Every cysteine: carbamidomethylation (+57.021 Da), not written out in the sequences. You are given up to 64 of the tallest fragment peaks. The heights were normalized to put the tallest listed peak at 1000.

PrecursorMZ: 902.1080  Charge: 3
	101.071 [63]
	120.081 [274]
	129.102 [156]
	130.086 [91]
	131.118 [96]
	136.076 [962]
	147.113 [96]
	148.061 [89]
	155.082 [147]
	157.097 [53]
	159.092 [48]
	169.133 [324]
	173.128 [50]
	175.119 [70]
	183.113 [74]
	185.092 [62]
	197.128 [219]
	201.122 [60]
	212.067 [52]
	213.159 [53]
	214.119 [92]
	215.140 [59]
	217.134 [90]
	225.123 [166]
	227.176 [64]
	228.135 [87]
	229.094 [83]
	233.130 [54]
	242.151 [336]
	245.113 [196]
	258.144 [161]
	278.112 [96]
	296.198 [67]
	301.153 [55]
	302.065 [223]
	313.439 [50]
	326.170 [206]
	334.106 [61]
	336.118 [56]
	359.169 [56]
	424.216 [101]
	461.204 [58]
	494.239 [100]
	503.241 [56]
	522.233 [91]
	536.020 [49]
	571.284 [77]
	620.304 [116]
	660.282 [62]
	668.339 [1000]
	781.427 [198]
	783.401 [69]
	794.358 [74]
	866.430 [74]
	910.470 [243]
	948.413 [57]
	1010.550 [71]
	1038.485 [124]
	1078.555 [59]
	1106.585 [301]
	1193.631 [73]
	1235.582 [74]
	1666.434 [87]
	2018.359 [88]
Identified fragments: 147.11: y1 | 424.22: y4 | 571.28: y5 | 668.34: y6 | 781.43: y7 | 910.47: y8 | 1106.59: y10 | 1193.63: y11 | 242.15: b2 | 794.36: b7 | 129.10: y1-H2O | 130.09: y1-NH3 | 225.12: b2-NH3 | 157.10: internal SP-CO | 169.13: internal PV-CO | 185.09: internal SP | 197.13: internal PV | 214.12: internal NV | 228.14: internal IN | 229.09: internal NN | 278.11: internal NY | 301.15: internal NVS | 326.17: internal PVE | 522.23: internal PFGGY | 101.07: imm(Q) | 120.08: imm(F) | 136.08: imm(Y)
Best match: LQAGTCYINNYNVSPVELPFGGYK (fairly high, 90%)
Modifications: only the fixed ones
Formula: C123H182N30O37S
Theoretical neutral mass: 2703.3003 Da
Matched intensity: 65%
Backbone bonds with an ion: 10 of 23
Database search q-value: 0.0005
Termini: one end was not made by the enzyme

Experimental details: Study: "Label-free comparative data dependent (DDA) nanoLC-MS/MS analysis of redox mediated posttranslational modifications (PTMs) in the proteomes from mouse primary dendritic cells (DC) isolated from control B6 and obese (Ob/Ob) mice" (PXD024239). The sample comes from Mus musculus. Digestion protease: trypsin. Measurements were performed with Q Exactive HF as the instrument.